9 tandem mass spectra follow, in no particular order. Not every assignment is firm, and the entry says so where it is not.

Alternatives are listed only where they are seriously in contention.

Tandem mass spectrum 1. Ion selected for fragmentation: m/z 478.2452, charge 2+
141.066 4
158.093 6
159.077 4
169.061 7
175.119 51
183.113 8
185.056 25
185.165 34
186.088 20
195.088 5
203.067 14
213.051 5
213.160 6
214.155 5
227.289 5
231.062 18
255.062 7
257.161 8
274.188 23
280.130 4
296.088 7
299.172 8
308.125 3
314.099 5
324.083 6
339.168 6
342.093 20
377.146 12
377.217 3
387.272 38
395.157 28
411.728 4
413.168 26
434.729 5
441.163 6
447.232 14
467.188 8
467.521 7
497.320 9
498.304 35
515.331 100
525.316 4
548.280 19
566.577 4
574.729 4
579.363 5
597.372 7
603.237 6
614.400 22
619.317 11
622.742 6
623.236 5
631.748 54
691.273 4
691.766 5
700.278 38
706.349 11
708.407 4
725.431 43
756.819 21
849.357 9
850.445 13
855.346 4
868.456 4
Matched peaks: y4 (515.331), y1 (175.119), y6 (725.431), y3 (387.272), y4-NH3 (498.304), internal-IV-CO (185.165), a4 (413.168), y2 (274.188), y5 (614.400), b3 (342.093), b2 (231.062), a2 (203.067), y4-H2O (497.320), y2-NH3 (257.161), y5-NH3 (597.372), internal-E[-18.0106]VQ (339.168), internal-IV (213.160), b4 (441.163), y1-NH3 (158.093), b3-H2O (324.083), a3 (314.099), b2-H2O (213.051), y6-NH3 (708.407), y7-H2O^2 (411.728)
First choice: DDE[-18.0106]VQIVR (strong)
Formula: C40H66N12O15
Calculated mass: 954.4771 Da
Mass error: -1.3 ppm
Protein's organism: Arabidopsis thaliana

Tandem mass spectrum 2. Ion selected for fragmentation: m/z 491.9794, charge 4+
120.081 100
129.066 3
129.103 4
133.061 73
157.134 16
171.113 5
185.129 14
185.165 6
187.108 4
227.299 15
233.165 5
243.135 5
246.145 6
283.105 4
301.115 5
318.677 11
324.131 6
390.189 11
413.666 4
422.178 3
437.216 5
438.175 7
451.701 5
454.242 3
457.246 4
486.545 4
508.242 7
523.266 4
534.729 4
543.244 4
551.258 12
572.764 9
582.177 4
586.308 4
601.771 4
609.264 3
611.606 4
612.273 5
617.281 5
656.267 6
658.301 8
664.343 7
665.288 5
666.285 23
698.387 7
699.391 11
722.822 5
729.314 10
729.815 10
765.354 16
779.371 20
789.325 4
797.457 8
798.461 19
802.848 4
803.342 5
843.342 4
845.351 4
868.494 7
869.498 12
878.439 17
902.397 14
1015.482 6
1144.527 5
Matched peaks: no assignments
First choice: no confident match

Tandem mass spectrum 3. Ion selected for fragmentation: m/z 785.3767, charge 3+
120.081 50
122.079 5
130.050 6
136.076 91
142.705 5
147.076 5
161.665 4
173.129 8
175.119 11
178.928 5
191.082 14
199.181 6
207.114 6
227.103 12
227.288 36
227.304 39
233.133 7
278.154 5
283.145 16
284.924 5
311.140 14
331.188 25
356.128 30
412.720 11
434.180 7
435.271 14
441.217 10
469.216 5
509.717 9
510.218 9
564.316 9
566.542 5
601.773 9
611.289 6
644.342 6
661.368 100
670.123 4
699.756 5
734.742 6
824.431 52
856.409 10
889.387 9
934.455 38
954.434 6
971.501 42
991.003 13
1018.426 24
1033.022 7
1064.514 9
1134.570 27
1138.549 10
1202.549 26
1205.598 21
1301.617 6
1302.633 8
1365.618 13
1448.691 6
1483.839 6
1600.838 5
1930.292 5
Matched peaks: y5 (661.368), imm. Y (136.076), y6 (824.431), imm. F (120.081), y7 (971.501), y15^2 (934.455), b3-H2O (356.128), y8 (1134.570), b11-H2O (1202.549), y5^2 (331.188), b9-H2O (1018.426), y9 (1205.598), internal-YF-CO (283.145), y3 (435.271), internal-YF (311.140), b12-H2O (1365.618), y16^2 (991.003), b2 (227.103), y1 (175.119), y6^2 (412.720), y13^2 (856.409), y4 (564.316), y17^2 (1064.514), y5-NH3 (644.342), b4-H2O (469.216)
First choice: EPM[+15.9949]IGVNQELAYFYPELFR + a sodium ion in place of a proton (+21.982 Da) (site open) (strong)
Protein's organism: Bos taurus

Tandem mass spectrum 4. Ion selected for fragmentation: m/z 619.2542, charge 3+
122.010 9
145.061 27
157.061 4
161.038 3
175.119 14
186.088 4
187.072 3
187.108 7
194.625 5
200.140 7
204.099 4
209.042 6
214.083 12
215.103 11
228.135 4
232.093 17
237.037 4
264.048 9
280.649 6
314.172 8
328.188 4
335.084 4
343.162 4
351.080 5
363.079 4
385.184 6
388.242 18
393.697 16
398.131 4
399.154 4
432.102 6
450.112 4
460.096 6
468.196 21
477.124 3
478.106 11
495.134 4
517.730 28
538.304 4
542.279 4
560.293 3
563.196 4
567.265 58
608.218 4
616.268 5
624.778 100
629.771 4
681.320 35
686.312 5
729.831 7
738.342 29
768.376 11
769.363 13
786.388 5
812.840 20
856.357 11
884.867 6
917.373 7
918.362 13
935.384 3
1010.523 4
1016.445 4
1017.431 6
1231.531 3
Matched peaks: y11^2 (624.778), y10^2 (567.265), y12^2 (681.320), y13^2 (738.342), y9^2 (517.730), b2 (145.061), y8^2 (468.196), y14^2 (812.840), y3 (388.242), b3 (232.093), y7^2 (393.697), y1 (175.119), y8-NH3 (918.362), y7-NH3 (769.363), b3-H2O (214.083), b5-NH3 (478.106), y15^2 (856.357), internal-DV (215.103), y7-H2O (768.376), internal-C[+45.9877]N (264.048), internal-DVV (314.172), y8-H2O (917.373), internal-DV-CO (187.108), internal-NI-CO (200.140), y13-NH3^2 (729.831), y5^2 (280.649), internal-SC[+45.9877]-CO (209.042), y16^2 (884.867), y9-NH3 (1017.431), y7-NH3^2 (385.184), y3^2 (194.625), y7 (786.388), internal-SC[+45.9877]N (351.080), y11-NH3^2 (616.268), internal-PEGD (399.154), internal-SC[+45.9877] (237.037), a3 (204.099), y5-H2O (542.279), b6 (608.218), internal-NI (228.135), internal-NID (343.162), internal-IDV (328.188), y9-H2O (1016.445), b4-H2O (363.079), b5 (495.134), b5-H2O (477.124), y8 (935.384), y11-NH3 (1231.531), internal-EG (187.072), y5 (560.293)
First choice: SGSC[+45.9877]NIDVVC[+45.9877]PEGDGRR (very strong)
Formula: C70H118N24O27S4
Calculated mass: 1854.7481 Da
Mass error: -3.9 ppm
Protein's organism: Achromobacter lyticus

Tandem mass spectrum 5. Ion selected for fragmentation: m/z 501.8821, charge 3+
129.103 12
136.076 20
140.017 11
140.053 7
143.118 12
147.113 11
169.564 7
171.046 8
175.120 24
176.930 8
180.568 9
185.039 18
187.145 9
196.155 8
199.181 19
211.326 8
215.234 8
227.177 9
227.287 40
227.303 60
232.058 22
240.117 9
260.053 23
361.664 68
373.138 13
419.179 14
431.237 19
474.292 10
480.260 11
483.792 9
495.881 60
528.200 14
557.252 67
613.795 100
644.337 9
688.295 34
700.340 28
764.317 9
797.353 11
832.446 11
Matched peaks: y11^2 (613.795), y7^2 (361.664), y10^2 (557.252), precursor-H2O^3 (495.881), y12^2 (688.295), y1 (175.120), b2-H2O (260.053), imm. Y (136.076), y4 (431.237), internal-LI-CO (199.181), y8^2 (419.179), b3-H2O (373.138), internal-LI (227.177), b6-H2O (764.317)
First choice: QC[+45.9877]LIYDGPDANAR with a sodium ion in place of a proton (+21.982 Da); the site is not settled (strong)

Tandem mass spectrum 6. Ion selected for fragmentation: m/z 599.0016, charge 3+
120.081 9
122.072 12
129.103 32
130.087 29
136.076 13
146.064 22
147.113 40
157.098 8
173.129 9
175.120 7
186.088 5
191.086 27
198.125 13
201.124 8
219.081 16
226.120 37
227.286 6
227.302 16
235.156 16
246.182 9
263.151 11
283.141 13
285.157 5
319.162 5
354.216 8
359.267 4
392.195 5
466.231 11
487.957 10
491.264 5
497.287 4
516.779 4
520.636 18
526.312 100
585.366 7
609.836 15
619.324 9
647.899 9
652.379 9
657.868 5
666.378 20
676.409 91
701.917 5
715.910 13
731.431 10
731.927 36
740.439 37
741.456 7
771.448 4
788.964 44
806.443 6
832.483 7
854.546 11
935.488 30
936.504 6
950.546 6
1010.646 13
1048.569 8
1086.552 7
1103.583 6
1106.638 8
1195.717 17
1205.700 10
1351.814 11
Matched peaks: y15^3 (526.312), y13^2 (676.409), y15^2 (788.964), y1 (147.113), y14^2 (740.439), internal-PQ (226.120), y14-NH3^2 (731.927), y1-H2O (129.103), y1-NH3 (130.087), a2 (191.086), y11 (1195.717), b2 (219.081), internal-PQG (283.141), internal-PQ-CO (198.125), y9 (1010.646), y7 (854.546), y13 (1351.814), y14-H2O^2 (731.431), y2 (246.182), y12^2 (647.899), internal-GV (157.098), y16^2 (832.483), y5 (585.366), internal-QG (186.088), internal-QGV (285.157), y3 (359.267)
First choice: MSPQGVGQGVLRPELVK (very strong)
Formula: C78H135N23O23S
Calculated mass: 1793.9822 Da
Mass error: +0.4 ppm

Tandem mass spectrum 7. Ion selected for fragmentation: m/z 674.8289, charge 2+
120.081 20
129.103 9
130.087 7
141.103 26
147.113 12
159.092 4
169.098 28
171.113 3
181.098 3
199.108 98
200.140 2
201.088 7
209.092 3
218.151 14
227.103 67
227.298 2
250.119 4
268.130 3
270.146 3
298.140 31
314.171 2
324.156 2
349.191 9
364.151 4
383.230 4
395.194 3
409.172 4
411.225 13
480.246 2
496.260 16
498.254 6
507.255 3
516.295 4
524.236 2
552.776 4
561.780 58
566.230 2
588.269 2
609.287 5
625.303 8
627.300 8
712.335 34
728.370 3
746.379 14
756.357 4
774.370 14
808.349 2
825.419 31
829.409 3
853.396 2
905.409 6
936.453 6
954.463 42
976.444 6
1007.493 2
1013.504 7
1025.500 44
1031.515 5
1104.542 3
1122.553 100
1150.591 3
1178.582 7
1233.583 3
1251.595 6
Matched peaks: y10 (1122.553), a2 (199.108), b2 (227.103), y10^2 (561.780), y9 (1025.500), y8 (954.463), y6 (712.335), y7 (825.419), internal-EPA (298.140), internal-PA (169.098), internal-PA-CO (141.103), imm. F (120.081), y4 (496.260), y2 (218.151), internal-PAEL (411.225), y1 (147.113), y1-H2O (129.103), y3 (349.191), y5 (625.303), internal-PAELSE (627.300), internal-AE (201.088), y1-NH3 (130.087), y8-H2O (936.453), internal-PAELS (498.254), y11 (1251.595), internal-SEF (364.151), y10-H2O^2 (552.776), y10-H2O (1104.542), y11-H2O (1233.583), b4 (395.194), b2-H2O (209.092), y2-H2O (200.140), b5 (524.236), b3 (324.156), b8 (853.396), y9-H2O (1007.493), internal-AEL (314.171)
First choice: PEPAELSEFMAK (very strong)
Formula: C60H93N13O20S
Calculated mass: 1347.6381 Da
Mass error: +3.8 ppm

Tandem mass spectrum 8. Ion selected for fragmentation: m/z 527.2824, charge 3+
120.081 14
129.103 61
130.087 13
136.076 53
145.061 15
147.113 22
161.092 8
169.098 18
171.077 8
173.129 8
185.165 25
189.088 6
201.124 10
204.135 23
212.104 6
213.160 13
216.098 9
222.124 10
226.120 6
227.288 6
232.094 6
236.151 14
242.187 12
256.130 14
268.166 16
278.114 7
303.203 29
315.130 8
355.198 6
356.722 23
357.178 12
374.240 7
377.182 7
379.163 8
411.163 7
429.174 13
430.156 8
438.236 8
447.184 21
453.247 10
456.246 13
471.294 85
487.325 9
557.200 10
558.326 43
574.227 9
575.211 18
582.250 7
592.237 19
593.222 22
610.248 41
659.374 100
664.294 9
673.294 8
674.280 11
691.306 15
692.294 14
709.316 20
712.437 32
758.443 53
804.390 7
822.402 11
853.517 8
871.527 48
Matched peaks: y7 (659.374), y5 (471.294), y1-H2O (129.103), y8 (758.443), imm. Y (136.076), y9 (871.527), y6 (558.326), b6 (610.248), y3 (303.203), internal-VL-CO (185.165), y2 (204.135), b6-NH3 (593.222), y1 (147.113), b5 (447.184), b7 (709.316), b6-H2O (592.237), internal-PA (169.098), internal-PAV (268.166), b7-H2O (691.306), b2 (145.061), y5^2 (236.151), b7-NH3 (692.294), internal-SPA (256.130), internal-VL (213.160), b5-H2O (429.174), y1-NH3 (130.087), internal-TSPA (357.178), b8 (822.402), internal-VT (201.124), internal-TN (216.098), b5-NH3 (430.156), internal-ST-H2O (171.077), y9-H2O (853.517), b4-H2O (315.130), internal-VT-CO (173.129), internal-TNY (379.163), internal-ST-CO (161.092), b8-H2O (804.390), a6 (582.250), internal-NYV (377.182), y4 (374.240), internal-NY (278.114), internal-SPAV (355.198), b3 (232.094), internal-ST (189.088)
First choice: SGSTNYVLVTSPAVGK (very strong)
Formula: C69H114N18O24
Calculated mass: 1578.8253 Da
Mass error: +0.0 ppm

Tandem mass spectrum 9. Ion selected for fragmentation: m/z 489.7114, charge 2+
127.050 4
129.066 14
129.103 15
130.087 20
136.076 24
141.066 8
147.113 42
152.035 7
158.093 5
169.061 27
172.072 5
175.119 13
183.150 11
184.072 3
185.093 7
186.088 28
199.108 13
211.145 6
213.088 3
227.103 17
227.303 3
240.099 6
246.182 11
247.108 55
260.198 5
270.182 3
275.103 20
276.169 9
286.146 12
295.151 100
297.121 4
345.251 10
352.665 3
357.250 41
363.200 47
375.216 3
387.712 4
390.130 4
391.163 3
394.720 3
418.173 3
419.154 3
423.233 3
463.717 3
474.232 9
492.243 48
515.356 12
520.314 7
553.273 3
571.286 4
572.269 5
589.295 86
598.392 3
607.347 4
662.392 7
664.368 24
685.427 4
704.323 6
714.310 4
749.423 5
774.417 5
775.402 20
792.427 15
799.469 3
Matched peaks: y5^2 (295.151), y5 (589.295), a2 (247.108), y4 (492.243), y3 (363.200), imm. Y (136.076), b2 (275.103), internal-PE (227.103), internal-PE-CO (199.108), y1 (175.119), y5-H2O^2 (286.146), y4-H2O (474.232), y2 (276.169), internal-DP-CO (185.093), y6 (704.323), y1-NH3 (158.093), y5-NH3 (572.269), b3 (390.130), y5-H2O (571.286), y6^2 (352.665), internal-DP (213.088)
First choice: [-18.0106]-EYDPESTR (moderate)

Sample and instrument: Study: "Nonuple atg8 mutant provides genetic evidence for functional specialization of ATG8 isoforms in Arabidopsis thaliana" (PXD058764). The analysed material came from Arabidopsis thaliana. Sample conditions: strain: Col-0; material: seedlings, 7-day-old; extract: streptavidin pull-down of biotinylated proteins, on-bead trypsin digest. Digestion was done with trypsin. Measured on Orbitrap Exploris 480 (HCD).